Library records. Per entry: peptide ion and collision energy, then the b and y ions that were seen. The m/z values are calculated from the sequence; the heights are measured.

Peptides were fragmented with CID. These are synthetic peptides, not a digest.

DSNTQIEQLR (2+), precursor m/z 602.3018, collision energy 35
175.119 = 9.3 "y1"
203.066 = 0.9 "b2"
288.203 = 28.5 "y2"
317.109 = 6.0 "b3"
416.262 = 39.9 "y3"
418.157 = 37.0 "b4"
444.251 = 3.8 "y7^2+"
501.272 = 32.0 "y8^2+"
544.788 = 5.7 "y9^2+"
545.304 = 100.0 "y4"
546.215 = 65.0 "b5"
658.388 = 88.5 "y5"
659.299 = 63.5 "b6"
786.447 = 50.7 "y6"
788.342 = 18.9 "b7"
887.495 = 28.2 "y7"
916.401 = 15.3 "b8"
1001.537 = 3.7 "y8"
1029.485 = 28.2 "b9"

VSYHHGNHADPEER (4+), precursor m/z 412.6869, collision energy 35
175.119 = 1.8 "y1"
187.108 = 2.5 "b2"
244.119 = 0.1 "b4^2+"
265.632 = 11.3 "y4^2+"
265.789 = 11.3 "b7^3+"
285.131 = 0.1 "y7^3+"
304.162 = 2.3 "y2"
311.476 = 0.5 "b8^3+"
312.648 = 0.6 "b5^2+"
323.146 = 0.7 "y5^2+"
323.146 = 0.7 "y8^3+"
335.155 = 1.7 "b9^3+"
341.159 = 0.1 "b6^2+"
342.153 = 0.1 "y9^3+"
350.171 = 0.1 "b3"
358.664 = 0.2 "y6^2+"
373.497 = 46.1 "b10^3+"
387.839 = 4.2 "y10^3+"
398.180 = 0.3 "b7^2+"
405.848 = 0.4 "b11^3+"
427.194 = 0.4 "y7^2+"
433.204 = 0.8 "y3"
433.526 = 5.0 "y11^3+"
448.862 = 1.9 "b12^3+"
466.710 = 6.6 "b8^2+"
484.215 = 0.2 "y8^2+"
487.230 = 1.1 "b4"
487.880 = 36.4 "y12^3+"
491.876 = 1.8 "b13^3+"
502.228 = 1.0 "b9^2+"
512.726 = 1.8 "y9^2+"
516.891 = 100.0 "y13^3+"
530.257 = 19.6 "y4"
559.742 = 14.7 "b10^2+"
581.255 = 3.8 "y10^2+"
608.268 = 0.2 "b11^2+"
624.289 = 0.2 "b5"
645.284 = 2.2 "y5"
649.785 = 0.6 "y11^2+"
672.789 = 1.6 "b12^2+"
681.310 = 0.1 "b6"
716.321 = 0.5 "y6"
795.353 = 0.1 "b7"
853.380 = 0.1 "y7"
932.412 = 0.1 "b8"
1003.449 = 0.1 "b9"
1118.476 = 0.1 "b10"

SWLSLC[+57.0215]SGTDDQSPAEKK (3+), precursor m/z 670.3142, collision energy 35
202.629 = 0.1 "y3^2+"
238.147 = 0.1 "y4^2+"
274.119 = 18.0 "b2"
275.208 = 2.7 "y2"
286.674 = 0.2 "y5^2+"
330.190 = 0.1 "y6^2+"
387.203 = 4.5 "b3"
394.219 = 0.3 "y7^2+"
404.250 = 0.1 "y3"
451.733 = 0.4 "y8^2+"
474.235 = 1.5 "b4"
475.287 = 0.6 "y4"
572.340 = 0.4 "y5"
587.319 = 1.2 "b5"
588.281 = 1.8 "y11^2+"
631.797 = 3.1 "y12^2+"
659.372 = 1.5 "y6"
711.812 = 13.6 "y13^2+"
747.349 = 0.6 "b6"
768.354 = 10.8 "y14^2+"
787.431 = 0.6 "y7"
811.870 = 55.3 "y15^2+"
834.381 = 0.4 "b7"
868.412 = 100.0 "y16^2+"
891.403 = 0.4 "b8"
902.458 = 0.3 "y8"
931.915 = 0.4 "b17^2+"
961.452 = 0.1 "y17^2+"
992.451 = 0.1 "b9"
1017.485 = 1.2 "y9"
1118.532 = 0.1 "y10"
1175.554 = 0.1 "y11"
1222.505 = 0.1 "b11"
1262.586 = 0.1 "y12"
1350.563 = 0.1 "b12"
1422.617 = 0.1 "y13"
1437.595 = 0.1 "b13"
1735.817 = 0.1 "y16"

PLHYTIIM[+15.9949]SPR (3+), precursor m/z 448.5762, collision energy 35
136.589 = 0.2 "y2^2+"
175.119 = 1.3 "y1"
180.106 = 2.8 "y3^2+"
211.144 = 0.5 "b2"
253.623 = 6.5 "y4^2+"
256.137 = 1.0 "b4^2+"
272.172 = 5.8 "y2"
306.661 = 16.8 "b5^2+"
310.165 = 56.4 "y5^2+"
348.203 = 4.8 "b3"
359.204 = 41.3 "y3"
363.203 = 25.8 "b6^2+"
366.707 = 9.9 "y6^2+"
417.231 = 5.8 "y7^2+"
419.745 = 44.1 "b7^2+"
493.262 = 18.7 "b8^2+"
498.763 = 5.2 "y8^2+"
506.239 = 100.0 "y4"
511.266 = 4.7 "b4"
536.778 = 2.0 "b9^2+"
567.292 = 4.7 "y9^2+"
585.305 = 0.3 "b10^2+"
612.314 = 18.7 "b5"
619.323 = 46.0 "y5"
623.834 = 2.8 "y10^2+"
725.398 = 52.1 "b6"
732.407 = 9.6 "y6"
833.455 = 0.6 "y7"
838.482 = 5.9 "b7"
985.518 = 0.3 "b8"
996.518 = 0.2 "y8"